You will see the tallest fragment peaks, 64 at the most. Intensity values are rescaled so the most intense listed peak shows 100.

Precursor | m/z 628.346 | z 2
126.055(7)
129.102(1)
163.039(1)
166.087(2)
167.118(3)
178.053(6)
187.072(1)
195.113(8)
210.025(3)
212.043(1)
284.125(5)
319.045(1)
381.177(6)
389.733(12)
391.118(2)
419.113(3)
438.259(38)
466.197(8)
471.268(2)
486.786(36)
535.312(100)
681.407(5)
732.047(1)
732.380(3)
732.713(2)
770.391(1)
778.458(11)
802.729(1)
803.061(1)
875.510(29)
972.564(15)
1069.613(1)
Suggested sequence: ADPPPPPLPAER-[-0.9840] [almost certain]
Mods: amidation on the C-terminus | Chemical formula: C57H90N16O16 | Calculated monoisotopic mass: 1254.6721 Da | Share of listed intensity explained: 85% | Backbone bonds with an ion: 6 of 11 | Source protein: Beta-1,3-N-acetylglucosaminyltransferase lunatic fringe (LFNG, Q8NES3) | Taxon: Homo sapiens | Neutral mass: 1254.677 Da | Order not fixed by the main ion series: A1-D2, P7-L8, P9-R12
Peaks accounted for: [(167.118, "internal PP-CO"), (187.072, "b2"), (195.113, "internal PP"), (284.125, "b3"), (381.177, "b4"), (389.733, "y7++"), (438.259, "y8++"), (471.268, "y4"), (486.786, "y9++"), (535.312, "y10++"), (681.407, "y6"), (778.458, "y7"), (875.510, "y8"), (972.564, "y9"), (1069.613, "y10")]

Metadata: Sample organism: Homo sapiens. Experimental condition: genotype: CPE knockout. Sample preparation did not include digestion with a protease. The peptides were measured on Orbitrap Exploris 480.